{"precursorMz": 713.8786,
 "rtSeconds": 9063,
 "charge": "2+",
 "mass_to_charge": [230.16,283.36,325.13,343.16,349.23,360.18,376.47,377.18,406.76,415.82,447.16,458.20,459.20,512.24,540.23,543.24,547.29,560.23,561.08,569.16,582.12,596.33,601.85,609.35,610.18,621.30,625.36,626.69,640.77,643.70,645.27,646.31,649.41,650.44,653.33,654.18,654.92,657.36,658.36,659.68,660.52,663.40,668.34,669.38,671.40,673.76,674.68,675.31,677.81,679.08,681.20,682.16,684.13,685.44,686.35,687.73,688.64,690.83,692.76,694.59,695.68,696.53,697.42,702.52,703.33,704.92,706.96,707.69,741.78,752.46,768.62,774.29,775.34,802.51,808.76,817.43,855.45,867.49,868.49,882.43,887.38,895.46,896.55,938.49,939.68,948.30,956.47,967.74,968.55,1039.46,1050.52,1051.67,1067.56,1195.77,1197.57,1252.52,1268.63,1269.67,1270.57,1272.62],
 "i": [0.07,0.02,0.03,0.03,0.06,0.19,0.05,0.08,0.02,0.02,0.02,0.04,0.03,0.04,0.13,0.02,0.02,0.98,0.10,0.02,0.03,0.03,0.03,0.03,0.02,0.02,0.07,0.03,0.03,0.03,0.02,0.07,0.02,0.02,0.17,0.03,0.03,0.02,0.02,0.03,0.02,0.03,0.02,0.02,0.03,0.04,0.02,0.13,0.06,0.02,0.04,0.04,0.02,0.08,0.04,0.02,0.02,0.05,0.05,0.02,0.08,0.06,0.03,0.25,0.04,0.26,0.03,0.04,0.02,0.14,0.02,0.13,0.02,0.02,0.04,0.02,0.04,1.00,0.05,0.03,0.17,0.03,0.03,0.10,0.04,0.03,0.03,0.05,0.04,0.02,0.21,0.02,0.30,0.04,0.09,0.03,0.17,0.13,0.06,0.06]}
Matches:
  [TMT6plex]-FYLVDAEQGR: 0.99
Elemental formula: C62[13C]4H100N15[15N]O19; Calculated mass: 1425.7455 Da; Precursor error: -2.0 ppm; Explained intensity: 60%; Backbone bonds with an ion: 8 of 9; Source protein: ER membrane protein complex subunit 1 (Emc1, A0A8I5ZYA8); Location: 674-683; Neutral mass: 1425.743 Da; Residues the ladder does not order: Q8-G9
Explained peaks: {"867.49": "b5", "560.23": "y5", "1067.56": "b7", "704.92": "prec-H2O++", "1050.52": "y9", "360.18": "y3", "887.38": "y8", "653.33": "b3", "752.46": "b4", "675.31": "y6", "540.23": "b2", "774.29": "y7", "938.49": "b6", "561.08": "y5 iso1", "377.18": "b1", "625.36": "a3", "349.23": "a1", "868.49": "b5 iso1", "512.24": "a2", "939.68": "b6 iso1", "343.16": "y3-NH3", "1252.52": "b9", "654.18": "b3 iso1", "1051.67": "y9 iso1", "775.34": "y7 iso1"}

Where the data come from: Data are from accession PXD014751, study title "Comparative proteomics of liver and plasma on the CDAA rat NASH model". Material from Rattus norvegicus was analysed. Sample conditions: strain: Han Wistar (RjHan:WI); time: 12 weeks on diet; diet: CDAA and CSAA animals mixed in one TMT plex. Proteins were proteolysed with trypsin. MS2 spectra: CID, acquired on Orbitrap Fusion Lumos. Low-resolution MS/MS; allow 0.5 m/z on fragment masses.